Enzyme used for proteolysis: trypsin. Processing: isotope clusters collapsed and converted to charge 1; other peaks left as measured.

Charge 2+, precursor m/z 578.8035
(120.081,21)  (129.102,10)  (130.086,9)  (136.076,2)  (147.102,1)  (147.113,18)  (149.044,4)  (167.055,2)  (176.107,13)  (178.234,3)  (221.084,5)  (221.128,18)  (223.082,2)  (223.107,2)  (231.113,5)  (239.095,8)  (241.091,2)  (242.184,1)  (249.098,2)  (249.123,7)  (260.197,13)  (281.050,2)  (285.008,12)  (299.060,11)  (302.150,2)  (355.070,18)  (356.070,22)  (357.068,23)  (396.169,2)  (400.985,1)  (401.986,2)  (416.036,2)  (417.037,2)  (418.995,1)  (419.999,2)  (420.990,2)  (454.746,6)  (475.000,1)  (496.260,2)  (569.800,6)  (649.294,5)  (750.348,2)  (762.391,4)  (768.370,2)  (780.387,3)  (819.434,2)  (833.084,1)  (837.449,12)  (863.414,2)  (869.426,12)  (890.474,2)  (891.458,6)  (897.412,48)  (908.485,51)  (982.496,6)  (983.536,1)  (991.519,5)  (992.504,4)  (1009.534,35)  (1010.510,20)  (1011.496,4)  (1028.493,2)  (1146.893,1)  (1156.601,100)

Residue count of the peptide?
The peptide has 9 residues.

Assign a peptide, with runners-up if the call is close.
  FTAYREELK (0.99)

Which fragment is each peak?
120.081 -> imm F | 129.102 -> y1-H2O | 130.086 -> y1-NH3 | 136.076 -> imm Y | 147.113 -> y1 | 221.128 -> a2 | 231.113 -> b2-H2O | 249.123 -> b2 | 260.197 -> y2 | 302.150 -> b3-H2O | 454.746 -> y7²⁺ | 496.260 -> y8-H2O²⁺ | 569.800 -> parent-H2O²⁺ | 768.370 -> b6 | 819.434 -> y6-H2O | 837.449 -> y6 | 890.474 -> y7-H2O | 891.458 -> y7-NH3 | 897.412 -> b7 | 908.485 -> y7 | 991.519 -> y8-H2O | 992.504 -> y8-NH3 | 1009.534 -> y8 | 1156.601 -> parent

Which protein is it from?
Eukaryotic translation initiation factor 5B (LOC118263321, A0A9R0CW19, Spodoptera frugiperda), residues 1030 to 1038 (not unique: other genes encoding it, 2).

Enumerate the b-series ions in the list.
b2, b6 and b7.